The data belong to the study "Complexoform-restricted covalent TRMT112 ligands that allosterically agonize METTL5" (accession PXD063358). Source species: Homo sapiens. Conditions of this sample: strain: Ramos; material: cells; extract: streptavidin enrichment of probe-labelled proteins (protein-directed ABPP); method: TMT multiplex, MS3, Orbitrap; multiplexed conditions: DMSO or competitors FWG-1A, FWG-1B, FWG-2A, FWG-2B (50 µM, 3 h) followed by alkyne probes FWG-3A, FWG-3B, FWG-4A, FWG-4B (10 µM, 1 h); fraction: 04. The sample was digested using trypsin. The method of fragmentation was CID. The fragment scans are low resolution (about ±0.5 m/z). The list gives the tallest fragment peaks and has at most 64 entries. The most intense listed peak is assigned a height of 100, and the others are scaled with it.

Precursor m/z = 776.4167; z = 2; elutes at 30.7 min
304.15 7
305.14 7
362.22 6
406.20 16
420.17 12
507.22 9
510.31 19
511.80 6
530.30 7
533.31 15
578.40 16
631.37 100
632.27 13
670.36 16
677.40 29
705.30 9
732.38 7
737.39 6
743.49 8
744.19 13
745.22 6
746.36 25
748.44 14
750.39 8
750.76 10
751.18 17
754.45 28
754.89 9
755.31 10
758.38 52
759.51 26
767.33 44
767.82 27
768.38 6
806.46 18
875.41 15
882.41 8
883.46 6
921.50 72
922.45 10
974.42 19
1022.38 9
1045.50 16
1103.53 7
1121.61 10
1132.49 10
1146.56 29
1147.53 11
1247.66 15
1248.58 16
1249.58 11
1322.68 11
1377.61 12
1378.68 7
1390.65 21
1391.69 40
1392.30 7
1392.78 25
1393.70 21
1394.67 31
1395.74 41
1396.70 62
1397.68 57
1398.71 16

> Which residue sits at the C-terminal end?
The residue is arginine (R).

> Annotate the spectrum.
[(530.30, "y5"), (631.37, "y6"), (746.36, "y7"), (875.41, "y8"), (974.42, "y9"), (1045.50, "y10"), (1146.56, "y11"), (406.20, "b1"), (507.22, "b2"), (578.40, "b3"), (677.40, "b4"), (806.46, "b5"), (921.50, "b6"), (1022.38, "b7"), (1121.61, "b8"), (1377.61, "b11"), (1103.53, "b8-H2O"), (767.33, "parent-H2O 2+"), (632.27, "y6 iso1"), (922.45, "b6 iso1"), (1147.53, "y11 iso1"), (1378.68, "b11 iso1")]

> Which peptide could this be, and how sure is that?
(tmtpro)-TTAVEDTVQAGR
Chance of being right: 99%
Lower-ranked matches: n/a

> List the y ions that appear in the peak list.
y5, y6, y7, y8, y9, y10 and y11.

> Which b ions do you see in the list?
b1, b2, b3, b4, b5, b6, b7, b8 and b11.

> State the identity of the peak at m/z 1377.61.
m/z 1377.61, ion b11, the first 11 residues (TTAVEDTVQAG), charge 1+.

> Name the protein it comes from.
SCL-interrupting locus protein (STIL, Q15468), residues 756 to 767.